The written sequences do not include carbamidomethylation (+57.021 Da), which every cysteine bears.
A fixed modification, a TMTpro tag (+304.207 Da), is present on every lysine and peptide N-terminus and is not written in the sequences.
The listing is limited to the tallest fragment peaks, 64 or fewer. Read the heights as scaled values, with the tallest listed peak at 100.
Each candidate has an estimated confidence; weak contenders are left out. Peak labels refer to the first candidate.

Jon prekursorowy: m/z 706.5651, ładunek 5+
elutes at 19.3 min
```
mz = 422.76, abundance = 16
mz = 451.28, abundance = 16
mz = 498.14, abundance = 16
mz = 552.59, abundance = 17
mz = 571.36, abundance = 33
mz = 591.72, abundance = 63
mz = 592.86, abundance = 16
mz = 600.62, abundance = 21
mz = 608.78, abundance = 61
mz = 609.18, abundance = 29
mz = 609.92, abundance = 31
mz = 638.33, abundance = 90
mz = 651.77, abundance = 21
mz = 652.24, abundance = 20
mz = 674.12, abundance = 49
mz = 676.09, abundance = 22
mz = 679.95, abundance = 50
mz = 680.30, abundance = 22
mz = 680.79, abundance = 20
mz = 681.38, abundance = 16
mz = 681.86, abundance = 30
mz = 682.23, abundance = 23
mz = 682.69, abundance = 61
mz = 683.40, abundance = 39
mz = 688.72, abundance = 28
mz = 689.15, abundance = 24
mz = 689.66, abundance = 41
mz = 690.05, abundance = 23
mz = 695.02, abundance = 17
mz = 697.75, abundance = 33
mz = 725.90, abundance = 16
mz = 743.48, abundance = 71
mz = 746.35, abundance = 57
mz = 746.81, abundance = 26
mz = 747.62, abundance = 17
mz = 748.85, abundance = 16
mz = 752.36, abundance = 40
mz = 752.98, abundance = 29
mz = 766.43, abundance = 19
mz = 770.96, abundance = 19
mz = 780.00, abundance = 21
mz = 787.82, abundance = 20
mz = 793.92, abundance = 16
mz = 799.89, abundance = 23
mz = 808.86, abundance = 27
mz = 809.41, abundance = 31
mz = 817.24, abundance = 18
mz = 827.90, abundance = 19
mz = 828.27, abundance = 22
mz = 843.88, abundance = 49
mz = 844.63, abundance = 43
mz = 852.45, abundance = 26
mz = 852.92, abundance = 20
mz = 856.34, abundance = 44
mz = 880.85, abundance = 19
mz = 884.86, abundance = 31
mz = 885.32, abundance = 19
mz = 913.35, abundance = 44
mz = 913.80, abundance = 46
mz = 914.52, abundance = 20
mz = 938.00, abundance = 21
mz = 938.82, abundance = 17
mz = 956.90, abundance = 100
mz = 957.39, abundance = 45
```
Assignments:
m/z 752.36: b11²⁺
m/z 827.90: y15²⁺
m/z 852.45: b7-H2O or b13²⁺
m/z 856.34: y16²⁺
m/z 884.86: y17²⁺
m/z 913.80: y18²⁺
m/z 938.00: b16²⁺
m/z 956.90: y19²⁺
Candidate: YGSGGGSKGGSISGGGYGSGGGKHSSGGGSR
Probability: 90%
Mods: only the fixed ones; Elemental formula: C128[13C]21H237N41[15N]6O51; Error: -0.9 ppm; Share of listed intensity explained: 16%; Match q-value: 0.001; From protein: Keratin, type II cytoskeletal 2 epidermal (KRT2, P35908); Protein positions: 573-603; Precursor neutral mass: 3527.789 Da; Order taken from the database: Y1-S11, Y17-R31

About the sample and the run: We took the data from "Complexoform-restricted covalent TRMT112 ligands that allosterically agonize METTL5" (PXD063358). The analysed material came from Homo sapiens. Sample details: strain: Ramos; material: cells; extract: streptavidin enrichment of probe-labelled proteins (protein-directed ABPP); method: TMT multiplex, MS3, Orbitrap; multiplexed conditions: DMSO or competitors FWG-1A, FWG-1B, FWG-2A, FWG-2B (50 µM, 3 h) followed by alkyne probes FWG-3A, FWG-3B, FWG-4A, FWG-4B (10 µM, 1 h); fraction: 10. Cleavage enzyme: trypsin. Fragmentation by CID. Fragment tolerance: 0.5 m/z.